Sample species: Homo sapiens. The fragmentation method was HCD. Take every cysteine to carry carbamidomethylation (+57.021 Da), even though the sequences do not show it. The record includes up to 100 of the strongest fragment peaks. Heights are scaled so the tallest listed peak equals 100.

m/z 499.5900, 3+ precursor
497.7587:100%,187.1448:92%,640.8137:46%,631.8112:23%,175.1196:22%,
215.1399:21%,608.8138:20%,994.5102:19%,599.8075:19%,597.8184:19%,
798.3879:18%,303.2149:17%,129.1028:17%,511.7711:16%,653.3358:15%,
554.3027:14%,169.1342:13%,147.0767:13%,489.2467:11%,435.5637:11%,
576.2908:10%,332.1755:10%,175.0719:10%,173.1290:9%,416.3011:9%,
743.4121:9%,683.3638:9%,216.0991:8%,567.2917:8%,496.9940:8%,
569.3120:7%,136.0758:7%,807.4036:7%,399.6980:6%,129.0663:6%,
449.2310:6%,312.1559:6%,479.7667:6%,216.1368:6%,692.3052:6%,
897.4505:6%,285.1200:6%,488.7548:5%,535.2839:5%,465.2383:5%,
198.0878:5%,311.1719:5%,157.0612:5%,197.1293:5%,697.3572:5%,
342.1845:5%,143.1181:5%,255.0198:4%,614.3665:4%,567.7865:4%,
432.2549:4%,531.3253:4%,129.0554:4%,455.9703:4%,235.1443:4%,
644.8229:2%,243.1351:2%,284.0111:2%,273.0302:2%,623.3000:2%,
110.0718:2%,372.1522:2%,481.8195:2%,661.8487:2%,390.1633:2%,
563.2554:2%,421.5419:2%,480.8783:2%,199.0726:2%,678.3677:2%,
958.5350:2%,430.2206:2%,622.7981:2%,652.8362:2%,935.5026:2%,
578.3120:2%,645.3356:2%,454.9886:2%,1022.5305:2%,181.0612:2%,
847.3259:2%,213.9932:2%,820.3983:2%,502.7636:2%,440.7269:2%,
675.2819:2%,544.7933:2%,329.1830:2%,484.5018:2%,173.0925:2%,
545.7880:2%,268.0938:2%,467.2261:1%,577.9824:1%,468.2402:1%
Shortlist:
- SSQSLPVDNHEKR: 99%
PTMs: none; Monoisotopic mass: 1495.7379 Da; Backbone bonds with an ion: 11 of 12; Protein: Cilia- and flagella-associated protein 47 (CFAP47, Q6ZTR5); Location: 1611-1623; Measured neutral mass: 1495.748 Da; Order taken from the database: none
Interpreted peaks: 110.0718 [Imm-H], 147.0767 [a2], 157.0612 [b2-18], 175.0719 [b2], 175.1196 [y1], 285.1200 [b3-18], 303.2149 [y2], 311.1719 [internal QSL-18], 312.1559 [internal PVD], 329.1830 [internal QSL], 342.1845 [y5^2], 372.1522 [b4-18], 390.1633 [b4], 399.6980 [y6^2], 432.2549 [y3], 449.2310 [y7^2], 488.7548 [y8-18^2], 489.2467 [y8-17^2], 497.7587 [y8^2], 545.7880 [y9-17^2], 554.3027 [y9^2], 563.2554 [internal PVDNH], 569.3120 [y4], 597.8184 [y10^2], 652.8362 [y11-18^2], 653.3358 [y11-17^2], 661.8487 [y11^2], 683.3638 [y5], 692.3052 [internal PVDNHE], 798.3879 [y6], 897.4505 [y7], 994.5102 [y8]